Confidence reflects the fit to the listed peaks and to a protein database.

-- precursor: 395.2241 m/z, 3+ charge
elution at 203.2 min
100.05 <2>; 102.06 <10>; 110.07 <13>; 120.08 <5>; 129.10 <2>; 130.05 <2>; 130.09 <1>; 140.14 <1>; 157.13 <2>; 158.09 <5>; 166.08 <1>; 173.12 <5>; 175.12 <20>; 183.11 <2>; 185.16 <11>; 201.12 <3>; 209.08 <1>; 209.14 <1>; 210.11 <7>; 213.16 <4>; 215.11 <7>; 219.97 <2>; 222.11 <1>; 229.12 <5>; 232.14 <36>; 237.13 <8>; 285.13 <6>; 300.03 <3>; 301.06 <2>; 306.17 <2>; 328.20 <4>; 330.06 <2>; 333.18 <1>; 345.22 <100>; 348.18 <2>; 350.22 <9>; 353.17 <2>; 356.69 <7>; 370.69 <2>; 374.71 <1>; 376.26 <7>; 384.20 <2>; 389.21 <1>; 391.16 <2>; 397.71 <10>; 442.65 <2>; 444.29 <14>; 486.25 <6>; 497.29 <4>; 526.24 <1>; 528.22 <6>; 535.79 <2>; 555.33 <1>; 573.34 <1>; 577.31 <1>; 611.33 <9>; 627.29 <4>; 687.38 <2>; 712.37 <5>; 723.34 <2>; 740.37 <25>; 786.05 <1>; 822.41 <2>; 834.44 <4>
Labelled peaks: y(3) at 345.22 | y(2) at 232.14 | b(6) at 740.37 | y(1) at 175.12 | y(4) at 444.29 | imm. H at 110.07 | a(2) at 185.16 | imm. E at 102.06 | b(3) at 350.22 | b(5) at 611.33 | int VH at 237.13 | y(2)-NH3 at 215.11 | y(8)(2+) at 486.25 | int HFNE at 528.22 | int HF at 285.13 | y(3)(2+) at 173.12 | int EV at 229.12 | imm. F at 120.08 | a(6) at 712.37 | y(1)-NH3 at 158.09 | y(3)-NH3 at 328.20 | b(2) at 213.16 | y(7) at 834.44 | b(4) at 497.29 | int EV-CO at 201.12 | b(6)(2+) at 370.69 | b(5)(2+) at 306.17 | int VHF at 384.20 | y(9)(2+) at 535.79 | y(6) at 687.38 | b(7)-NH3 at 822.41 | int FNE at 391.16 | int VH-CO at 209.14 | y(5)-H2O at 555.33 | y(5) at 573.34
Sequence: IVHFNEVIGR, firm
Chemical formula: C54H86N16O14; Precursor error: -0.4 ppm; Matched intensity: 82%; Protein's organism: Homo sapiens; Order taken from the database: none

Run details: Species sampled: Homo sapiens. Conditions of this sample: extract: multidrug inhibitor bead kinase enrichment; method: 2 m monolithic silica-C18 column, Q Exactive. Precursor fragmentation: HCD.